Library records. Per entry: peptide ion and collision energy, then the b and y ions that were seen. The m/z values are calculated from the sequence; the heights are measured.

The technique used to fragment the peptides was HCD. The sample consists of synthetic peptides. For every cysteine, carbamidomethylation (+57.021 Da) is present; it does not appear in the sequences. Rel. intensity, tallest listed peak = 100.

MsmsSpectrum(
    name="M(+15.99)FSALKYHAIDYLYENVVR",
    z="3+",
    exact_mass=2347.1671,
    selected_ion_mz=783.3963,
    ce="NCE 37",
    m_z=[175.1190,274.1874,295.1111,373.2558,382.1431,429.2149,453.1802,487.2987,497.7444,533.2629,566.2643,616.3413,647.3184,694.3593,728.8501,746.3832,779.4046,857.4226,892.4887,948.5043,994.4815,1027.5389,1055.5520,1065.5186,1170.5790,1283.6631,1354.7002,1491.7590,1654.8224],
    height=[51,9,51,8,16,14,5,53,6,6,4,42,11,2,2,6,100,6,51,3,2,4,80,2,78,44,51,26,10],
    annotation=["y1","y2","b2","y3","b3","b7(2+)","b4","y4","b8(2+)","b9(2+)","b5","y5","b11(2+)","b6","b12(2+)","y12(2+)","y6","b7","y7","y15(2+)","b8","y17(2+)","y8","b9","y9","y10","y11","y12","y13"]
)

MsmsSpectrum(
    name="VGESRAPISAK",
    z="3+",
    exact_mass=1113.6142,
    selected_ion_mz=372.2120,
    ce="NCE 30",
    m_z=[147.1128,157.0972,218.1499,305.1819,415.2481,418.2660,479.7694,508.2802,515.3188,586.3559,829.4890],
    height=[31,5,15,20,26,2,10,100,4,3,2],
    annotation=["y1","b2","y2","y3","y8(2+)","y4","y9(2+)","y10(2+)","y5","y6","y8"]
)

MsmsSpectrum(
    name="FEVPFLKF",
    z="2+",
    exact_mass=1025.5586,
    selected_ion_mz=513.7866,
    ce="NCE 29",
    m_z=[166.0863,277.1183,294.1812,326.1969,376.1867,407.2653,554.3337,651.3865,750.4549,879.4974],
    height=[5,100,15,6,8,7,3,56,24,3],
    annotation=["y1","b2","y2","y5(2+)","b3","y3","y4","y5","y6","y7"]
)

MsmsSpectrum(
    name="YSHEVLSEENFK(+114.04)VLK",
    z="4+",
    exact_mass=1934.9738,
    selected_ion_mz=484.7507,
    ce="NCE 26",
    m_z=[147.1128,259.1057,260.1969,308.6399,359.2653,365.1819,374.7394,388.1616,403.2154,408.6980,431.7609,440.9101,473.2193,496.2822,517.2042,526.5792,537.7405,560.8035,591.6441,594.7620,601.4032,604.3195,616.2725,660.8615,668.2962,729.3566,748.4716,789.3652,816.3887,838.8994,862.5145,945.4312,991.5571,1074.4739,1335.5852],
    height=[67,4,49,13,56,11,16,10,9,4,6,8,9,11,36,4,15,14,38,15,73,90,100,23,10,31,33,8,13,8,24,12,22,12,5],
    annotation=["y1","b4(2+)","y2","b5(2+)","y3","b6(2+)","y5(2+)","b3","y9(3+)","b7(2+)","y6(2+)","y10(3+)","b8(2+)","y7(2+)","b4","b12(3+)","b9(2+)","y8(2+)","y14(3+)","b10(2+)","y4","y9(2+)","b5","y10(2+)","b11(2+)","b6","y5","b12(2+)","b7","b13(2+)","y6","b8","y7","b9","b11"]
)

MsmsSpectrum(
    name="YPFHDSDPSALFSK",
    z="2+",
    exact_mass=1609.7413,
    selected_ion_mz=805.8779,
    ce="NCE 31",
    m_z=[147.1128,234.1448,261.1234,381.2133,408.1918,494.2973,545.2507,559.2329,565.3344,602.2856,615.7749,660.2776,675.8199,724.3463,749.4192,862.3366,864.4462,951.4782,1046.4214,1066.5051,1117.4585,1203.5641,1230.5426,1350.6324,1377.6110,1464.6431],
    height=[42,59,27,48,9,21,16,13,8,52,4,13,20,47,100,58,4,22,5,40,42,32,39,18,14,8],
    annotation=["y1","y2","b2","y3","b3","y4","b4","b10(2+)","y5","y11(2+)","b11(2+)","b5","y12(2+)","y13(2+)","y7","b7","y8","y9","b9","y10","b10","y11","b11","y12","b12","b13"]
)

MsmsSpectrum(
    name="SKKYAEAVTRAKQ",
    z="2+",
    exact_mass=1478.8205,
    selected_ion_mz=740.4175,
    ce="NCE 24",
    m_z=[147.0764,216.1343,275.1714,344.2292,346.2085,502.3096,507.2926,578.3297,603.3573,632.8541,667.3830,696.9016,702.4257,707.3723,773.4628,778.4094,902.5054,973.5425,978.5255,1134.6266,1136.6058,1205.6637,1264.7008],
    height=[4,16,5,13,4,5,14,9,14,48,100,4,7,8,17,7,15,22,3,4,32,5,7],
    annotation=["y1","b2","y2","b3","y3","y4","b4","b5","y5","y11(2+)","b12(2+)","y12(2+)","y6","b6","y7","b7","y8","y9","b9","b10","y10","b11","y11"]
)

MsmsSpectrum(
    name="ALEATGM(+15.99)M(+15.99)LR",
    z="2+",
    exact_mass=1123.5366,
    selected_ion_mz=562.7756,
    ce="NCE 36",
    m_z=[175.1190,185.1284,288.2030,314.1711,320.1513,370.6751,385.2082,435.2384,582.2738,639.2953,740.3430,811.3801,940.4227],
    height=[22,100,11,31,6,14,4,13,10,39,38,32,24],
    annotation=["y1","b2","y2","b3","y5(2+)","y6(2+)","b4","y3","y4","y5","y6","y7","y8"]
)

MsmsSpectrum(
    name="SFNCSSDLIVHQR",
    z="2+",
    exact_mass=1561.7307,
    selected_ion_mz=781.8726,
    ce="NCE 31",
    m_z=[175.1190,235.1077,303.1775,349.1506,440.2365,509.1813,527.7856,539.3049,607.8010,652.3889,664.8224,738.3566,765.4730,798.2723,880.4999,911.3564,967.5320,1024.4404,1054.5640,1123.5088,1214.5946,1260.5677,1328.6376],
    height=[20,30,35,14,97,9,2,98,17,55,37,7,52,9,35,8,70,2,100,3,45,2,26],
    annotation=["y1","b2","y2","b3","y3","b4","y9(2+)","y4","y10(2+)","y5","y11(2+)","y12(2+)","y6","b7","y7","b8","y8","b9","y9","b10","y10","b11","y11"]
)

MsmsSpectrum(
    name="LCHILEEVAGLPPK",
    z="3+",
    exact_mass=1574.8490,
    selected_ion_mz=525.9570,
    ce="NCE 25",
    m_z=[147.1128,171.1128,227.6548,244.1656,291.6841,319.1782,341.2183,383.6995,411.1809,448.2207,454.3024,497.7549,511.3239,524.2650,533.2735,561.7842,582.3610,637.3490,681.4294,731.8898,766.3916,810.4720,895.4342,939.5146,994.5026,1122.5612],
    height=[4,4,1,9,11,1,100,9,9,36,5,21,63,13,8,6,97,14,18,5,16,12,70,4,17,11],
    annotation=["y1","y3(2+)","y4(2+)","y2","y6(2+)","b5(2+)","y3","b6(2+)","b3","b7(2+)","y4","b8(2+)","y5","b4","b9(2+)","b10(2+)","y6","b5","y7","y13(2+)","b6","y8","b7","y9","b8","b10"]
)

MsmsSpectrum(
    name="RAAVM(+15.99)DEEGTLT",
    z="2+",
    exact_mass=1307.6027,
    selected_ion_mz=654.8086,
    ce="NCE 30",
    m_z=[120.0655,233.1496,299.1826,330.6603,395.1816,398.2510,459.7029,488.2137,538.7375,545.2864,660.3134,789.3560,918.3986,975.4200,1076.4677,1189.5518],
    height=[15,39,5,5,18,20,22,14,33,35,21,42,43,34,100,7],
    annotation=["y1","y2","b3","b6(2+)","b7(2+)","b4","b8(2+)","b9(2+)","b10(2+)","b5","b6","b7","b8","b9","b10","b11"]
)

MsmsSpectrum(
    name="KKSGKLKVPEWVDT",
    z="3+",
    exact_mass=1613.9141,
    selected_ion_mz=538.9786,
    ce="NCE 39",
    m_z=[120.0655,129.1022,235.0925,257.1972,321.7185,334.1609,344.2292,385.7660,401.2507,435.3002,483.8266,529.3456,548.3478,641.3875,642.4297,690.9218,770.5247,869.5931,966.6459,1095.6885],
    height=[90,100,71,17,1,1,3,3,9,8,2,10,20,21,12,3,8,22,1,3],
    annotation=["y1","b2(2+)","y2","b2","b6(2+)","y3","b3","b7(2+)","b4","b8(2+)","b9(2+)","b5","b10(2+)","b11(2+)","b6","b12(2+)","b7","b8","b9","b10"]
)

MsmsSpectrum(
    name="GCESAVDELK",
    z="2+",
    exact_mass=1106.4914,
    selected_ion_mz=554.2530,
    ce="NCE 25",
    m_z=[147.1128,218.0594,260.1969,347.1020,389.2395,434.1340,504.2664,505.1711,525.7422,603.3348,604.2396,674.3719,761.4039,848.3091,890.4465,961.3931],
    height=[6,63,7,16,4,5,19,4,13,22,3,24,71,2,100,2],
    annotation=["y1","b2","y2","b3","y3","b4","y4","b5","y9(2+)","y5","b6","y6","y7","b8","y8","b9"]
)

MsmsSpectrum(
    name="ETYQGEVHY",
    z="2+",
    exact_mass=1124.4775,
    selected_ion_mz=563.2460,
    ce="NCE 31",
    m_z=[182.0812,231.0975,319.1401,366.6692,418.2085,448.2009,498.7247,547.2511,604.2725,732.3311,895.3945,996.4421],
    height=[8,19,78,6,25,13,1,7,100,20,24,2],
    annotation=["y1","b2","y2","y6(2+)","y3","y7(2+)","y8(2+)","y4","y5","y6","y7","y8"]
)